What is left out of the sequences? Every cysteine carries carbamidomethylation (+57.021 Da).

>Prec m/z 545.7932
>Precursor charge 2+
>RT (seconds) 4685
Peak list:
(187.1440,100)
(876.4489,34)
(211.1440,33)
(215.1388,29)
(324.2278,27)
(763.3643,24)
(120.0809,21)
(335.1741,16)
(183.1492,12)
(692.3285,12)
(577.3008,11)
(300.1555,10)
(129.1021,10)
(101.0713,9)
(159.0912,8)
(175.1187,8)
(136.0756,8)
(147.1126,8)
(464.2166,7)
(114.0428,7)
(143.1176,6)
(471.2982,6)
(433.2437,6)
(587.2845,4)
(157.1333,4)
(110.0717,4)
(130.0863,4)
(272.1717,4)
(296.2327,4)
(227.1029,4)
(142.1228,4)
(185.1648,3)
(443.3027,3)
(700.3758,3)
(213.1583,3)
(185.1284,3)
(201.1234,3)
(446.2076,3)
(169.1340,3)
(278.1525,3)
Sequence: TLLADLEGMK, probability 0.99
Mods: none
Chemical formula: C47H83N11O16S
Calculated monoisotopic mass: 1089.5740 Da
Error: -2.0 ppm
Backbone bonds with an ion: 8 of 9
Taxon: Homo sapiens
Measured neutral mass: 1089.572 Da
Identified fragments:
m/z 129.1021: y1-H2O
m/z 130.0863: y1-NH3
m/z 147.1126: y1
m/z 157.1333: int. LA-CO
m/z 185.1284: int. LA
m/z 187.1440: a2
m/z 215.1388: b2
m/z 278.1525: y2
m/z 300.1555: int. LAD
m/z 335.1741: y3
m/z 446.2076: y4-H2O
m/z 464.2166: y4
m/z 577.3008: y5
m/z 692.3285: y6
m/z 763.3643: y7
m/z 876.4489: y8

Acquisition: The sample is from Homo sapiens. Experimental condition: material: kidney tissue; method: LC-MS/MS, Q Exactive HF. For digestion, trypsin was used. The spectra were recorded with HCD fragmentation.